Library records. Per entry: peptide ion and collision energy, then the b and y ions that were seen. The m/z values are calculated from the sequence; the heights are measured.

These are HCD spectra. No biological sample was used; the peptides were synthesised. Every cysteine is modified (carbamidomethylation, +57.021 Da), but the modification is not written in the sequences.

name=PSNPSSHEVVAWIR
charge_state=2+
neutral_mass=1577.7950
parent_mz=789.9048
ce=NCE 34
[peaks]
175.119	100.0 <y1>
185.092	31.4 <b2>
299.135	16.4 <b3>
474.282	21.6 <y3>
640.841	45.8 <y11²⁺>
697.862	16.3 <y12²⁺>
743.456	27.0 <y6>
872.499	30.1 <y7>
1009.558	41.5 <y8>
1096.590	42.3 <y9>
1183.622	18.4 <y10>
1280.675	69.6 <y11>

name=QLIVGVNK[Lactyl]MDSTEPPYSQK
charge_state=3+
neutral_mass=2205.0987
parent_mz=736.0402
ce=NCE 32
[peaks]
147.113	11.1 <y1>
242.150	14.3 <b2>
263.137	0.5 <y4²⁺>
275.171	3.6 <y2>
311.663	3.1 <y5²⁺>
355.234	16.8 <b3>
360.190	21.4 <y6²⁺>
362.203	12.7 <y3>
462.779	7.8 <b8²⁺>
511.324	5.9 <b5>
518.751	0.2 <y9²⁺>
525.267	3.7 <y4>
576.264	0.4 <y10²⁺>
610.392	7.6 <b6>
622.320	13.9 <y5>
719.372	100.0 <y6>
724.435	6.2 <b7>
741.843	0.8 <y12²⁺>
848.398	7.3 <y14²⁺>
848.415	7.3 <y7>
924.551	4.1 <b8>
949.463	6.8 <y8>
982.985	0.5 <y17²⁺>
1036.495	6.0 <y9>
1055.592	1.8 <b9>
1151.521	12.5 <y10>
1170.619	5.5 <b10>
1282.562	5.3 <y11>
1482.678	0.9 <y12>
1487.741	0.9 <b13>

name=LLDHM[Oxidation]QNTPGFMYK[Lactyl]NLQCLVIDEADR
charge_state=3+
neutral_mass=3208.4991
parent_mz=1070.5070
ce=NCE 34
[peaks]
175.119	100.0 <y1>
290.146	77.3 <y2>
361.183	13.4 <y3>
490.226	36.5 <y4>
605.253	15.5 <y5>
718.337	39.5 <y6>
817.405	35.2 <y7>
868.398	15.9 <b7>
969.446	28.3 <b8>
1123.520	21.0 <b10>
1270.589	14.3 <b11>

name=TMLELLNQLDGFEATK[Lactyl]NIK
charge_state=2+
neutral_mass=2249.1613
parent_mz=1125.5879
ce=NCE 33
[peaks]
147.113	24.9 <y1>
233.095	98.3 <b2>
260.197	12.9 <y2>
346.180	58.7 <b3>
374.240	47.0 <y3>
475.222	84.1 <b4>
574.356	51.5 <y4>
588.306	40.7 <b5>
675.404	51.7 <y5>
701.390	20.5 <b6>
746.441	55.4 <y6>
875.483	48.1 <y7>
943.492	16.4 <b8>
1022.552	12.2 <y8>
1079.573	100.0 <y9>
1194.600	97.2 <y10>
1307.684	66.5 <y11>
1435.743	25.5 <y12>
1549.786	70.5 <y13>
1662.870	37.3 <y14>
1775.954	13.2 <y15>

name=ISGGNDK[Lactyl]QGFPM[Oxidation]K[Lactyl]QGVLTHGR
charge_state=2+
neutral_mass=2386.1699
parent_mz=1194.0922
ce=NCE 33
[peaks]
175.119	44.0 <y1>
232.140	97.8 <y2>
369.199	81.5 <y3>
470.247	93.1 <y4>
544.236	26.1 <b6>
583.331	70.6 <y5>
739.421	100.0 <y7>
867.480	54.2 <y8>
1067.596	33.9 <y9>
1311.684	84.5 <y11>
1515.774	24.0 <y13>

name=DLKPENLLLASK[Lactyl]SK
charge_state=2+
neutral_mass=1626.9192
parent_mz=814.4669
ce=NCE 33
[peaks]
147.113	14.9 <y1>
229.118	4.7 <b2>
234.145	9.9 <y2>
357.213	3.9 <b3>
434.261	7.6 <y3>
454.266	3.9 <b4>
521.293	17.5 <y4>
583.309	1.4 <b5>
592.330	23.1 <y5>
636.364	7.1 <y11²⁺>
700.411	19.9 <y12²⁺>
705.414	19.9 <y6>
756.953	1.9 <y13²⁺>
810.436	3.1 <b7>
818.498	16.4 <y7>
923.520	1.9 <b8>
931.582	7.6 <y8>
1045.625	10.3 <y9>
1174.668	9.0 <y10>
1194.673	2.0 <b11>
1271.721	100.0 <y11>

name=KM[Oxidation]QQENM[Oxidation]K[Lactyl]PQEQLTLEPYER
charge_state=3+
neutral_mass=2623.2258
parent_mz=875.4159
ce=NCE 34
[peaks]
175.119	100.0 <y1>
564.278	57.2 <y4>
693.320	25.6 <y5>
806.404	22.0 <y6>
907.452	38.4 <y7>
1020.536	24.8 <y8>
1148.595	23.4 <y9>
1502.749	48.7 <y12>

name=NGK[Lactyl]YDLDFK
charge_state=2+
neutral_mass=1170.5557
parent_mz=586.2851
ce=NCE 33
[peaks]
147.113	50.0 <y1>
294.181	69.5 <y2>
409.208	16.8 <y3>
500.753	31.5 <y7²⁺>
522.292	21.3 <y4>
637.319	33.0 <y5>
650.278	5.7 <b5>
800.383	100.0 <y6>
1000.499	27.7 <y7>

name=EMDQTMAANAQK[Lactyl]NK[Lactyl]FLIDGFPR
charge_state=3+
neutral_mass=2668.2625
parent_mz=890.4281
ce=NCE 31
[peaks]
175.119	23.6 <y1>
261.090	13.5 <b2>
272.172	64.5 <y2>
296.148	8.2 <y5²⁺>
376.117	1.7 <b3>
419.240	8.8 <y3>
476.262	100.0 <y4>
504.176	2.8 <b4>
591.289	68.1 <y5>
605.224	12.2 <b5>
704.373	48.8 <y6>
736.264	10.0 <b6>
803.933	3.6 <y12²⁺>
807.301	1.3 <b7>
817.457	49.2 <y7>
839.452	5.8 <y13²⁺>
853.380	5.1 <b14²⁺>
878.338	5.2 <b8>
964.525	40.4 <y8>
992.381	10.2 <b9>
1164.641	8.6 <y9>
1191.477	2.1 <b11>
1278.684	29.4 <y10>
1391.593	0.9 <b12>
1478.800	0.8 <y11>
1606.859	2.8 <y12>
1677.896	2.3 <y13>

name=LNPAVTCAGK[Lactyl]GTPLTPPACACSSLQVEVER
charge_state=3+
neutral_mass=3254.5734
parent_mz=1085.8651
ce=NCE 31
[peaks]
175.119	67.7 <y1>
228.134	29.6 <b2>
304.162	43.9 <y2>
325.187	15.3 <b3>
396.224	65.9 <b4>
403.230	25.2 <y3>
495.293	61.6 <b5>
532.273	100.0 <y4>
542.776	19.7 <b10²⁺>
571.287	7.6 <b11²⁺>
596.340	19.4 <b6>
631.341	51.8 <y5>
639.311	2.2 <y11²⁺>
719.327	1.7 <y12²⁺>
759.400	65.6 <y6>
825.930	2.0 <b16²⁺>
851.898	9.3 <y15²⁺>
872.484	17.1 <y7>
884.429	40.5 <b9>
959.516	43.8 <y8>
1046.548	37.4 <y9>
1086.525	10.2 <y20²⁺>
1141.567	63.7 <b11>
1242.615	5.4 <b12>
1313.127	8.4 <b25²⁺>

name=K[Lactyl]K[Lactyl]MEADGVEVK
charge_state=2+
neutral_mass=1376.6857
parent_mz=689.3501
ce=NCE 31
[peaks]
147.113	35.1 <y1>
246.181	42.2 <y2>
375.224	23.9 <y3>
401.239	75.9 <b2>
452.708	1.3 <b7²⁺>
531.314	32.2 <y5>
532.280	41.3 <b3>
589.292	4.7 <y10²⁺>
646.341	25.9 <y6>
661.323	11.7 <b4>
717.378	29.0 <y7>
846.420	27.0 <y8>
904.408	6.9 <b7>
977.461	100.0 <y9>
1003.477	4.2 <b8>
1132.519	5.3 <b9>
1177.577	18.4 <y10>

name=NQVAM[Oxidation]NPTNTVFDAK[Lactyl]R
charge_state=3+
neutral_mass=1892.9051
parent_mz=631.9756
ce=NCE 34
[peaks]
175.119	13.8 <y1>
243.109	43.1 <b2>
342.177	19.2 <b3>
354.687	3.2 <y5²⁺>
375.235	4.6 <y2>
413.214	5.9 <b4>
446.272	35.7 <y3>
560.250	4.2 <b5>
561.299	25.1 <y4>
674.293	15.3 <b6>
708.367	100.0 <y5>
807.436	22.5 <y6>
872.393	2.3 <b8>
908.484	17.7 <y7>
1022.527	31.1 <y8>
1087.484	2.8 <b10>
1123.574	3.6 <y9>
1220.627	1.7 <y10>

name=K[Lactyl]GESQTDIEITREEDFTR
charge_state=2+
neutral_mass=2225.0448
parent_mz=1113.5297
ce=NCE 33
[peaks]
175.119	41.8 <y1>
387.187	18.3 <b3>
423.235	100.0 <y3>
538.262	21.9 <y4>
704.857	96.5 <y11²⁺>
818.353	18.8 <b7>
920.440	62.0 <y15²⁺>
1688.797	23.2 <b14>
1803.824	42.0 <b15>